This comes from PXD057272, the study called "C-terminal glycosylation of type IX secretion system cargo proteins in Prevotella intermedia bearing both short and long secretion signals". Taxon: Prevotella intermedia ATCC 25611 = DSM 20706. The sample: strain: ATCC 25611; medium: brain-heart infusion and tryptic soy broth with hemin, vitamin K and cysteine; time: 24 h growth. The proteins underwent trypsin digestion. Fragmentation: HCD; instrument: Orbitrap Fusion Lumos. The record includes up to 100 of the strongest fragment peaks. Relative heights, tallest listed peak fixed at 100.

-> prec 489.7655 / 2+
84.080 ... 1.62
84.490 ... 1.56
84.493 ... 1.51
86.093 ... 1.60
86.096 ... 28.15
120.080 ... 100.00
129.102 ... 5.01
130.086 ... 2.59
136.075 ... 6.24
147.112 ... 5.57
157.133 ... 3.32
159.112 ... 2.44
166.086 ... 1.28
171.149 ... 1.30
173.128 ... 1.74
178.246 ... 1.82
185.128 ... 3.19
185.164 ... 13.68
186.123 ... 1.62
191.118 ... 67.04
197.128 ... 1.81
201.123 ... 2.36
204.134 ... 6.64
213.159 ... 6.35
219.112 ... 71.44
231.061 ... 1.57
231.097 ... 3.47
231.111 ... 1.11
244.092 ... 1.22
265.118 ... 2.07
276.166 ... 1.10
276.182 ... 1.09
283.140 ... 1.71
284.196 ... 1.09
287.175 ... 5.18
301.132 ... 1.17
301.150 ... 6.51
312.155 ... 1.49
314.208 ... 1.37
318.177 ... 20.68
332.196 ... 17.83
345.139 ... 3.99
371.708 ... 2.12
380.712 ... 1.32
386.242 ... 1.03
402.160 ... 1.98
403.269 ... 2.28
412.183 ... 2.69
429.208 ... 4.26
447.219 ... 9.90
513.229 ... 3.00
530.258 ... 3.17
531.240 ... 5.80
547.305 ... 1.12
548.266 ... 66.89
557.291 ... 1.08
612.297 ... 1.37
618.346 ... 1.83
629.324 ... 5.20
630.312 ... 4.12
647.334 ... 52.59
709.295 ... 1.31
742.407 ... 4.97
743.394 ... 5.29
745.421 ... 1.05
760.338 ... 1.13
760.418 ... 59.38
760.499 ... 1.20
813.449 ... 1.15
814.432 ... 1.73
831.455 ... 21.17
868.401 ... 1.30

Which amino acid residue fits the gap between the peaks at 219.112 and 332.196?
That is a gap of 113.084, so it matches leucine or isoleucine (L/I) (residue mass 113.084).

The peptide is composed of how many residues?
The peptide is 9 residues long.

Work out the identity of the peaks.
y1	147.112
y2	204.134
y3	318.177
y4	447.219
y5	548.266
y6	647.334
y7	760.418
y7(2+)	380.712
y8	831.455
b2	219.112
b3	332.196
y1-H2O	129.102
y1-NH3	130.086
y2-H2O	186.123
y3-NH3	301.150
y4-H2O	429.208
y5-H2O	530.258
y5-NH3	531.240
y6-H2O	629.324
y6-NH3	630.312
y7-H2O	742.407
y7-NH3	743.394
y7-H2O(2+)	371.708
y8-H2O	813.449
y8-NH3	814.432
a2	191.118
int(AL-CO)	157.133
int(VT-CO)	173.128
int(AL)	185.128
int(LV-CO)	185.164
int(VT)	201.123
int(LV)	213.159
int(TE)	231.097
int(EN)	244.092
int(ALV)	284.196
int(LVT)	314.208
int(TEN)	345.139
int(TENG)	402.160
immonium K-NH3	84.080
immonium L/I	86.096
immonium F	120.080

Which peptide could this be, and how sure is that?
{"FALVTENGK": 0.99}

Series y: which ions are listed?
y1, y2, y3, y4, y5, y6, y7 and y8.

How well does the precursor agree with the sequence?
Against the calculated m/z of 489.7664, the error is -1.8 ppm.

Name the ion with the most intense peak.
m/z 120.080 is due to immonium F, that is, the immonium ion of phenylalanine.

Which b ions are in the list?
b2 and b3.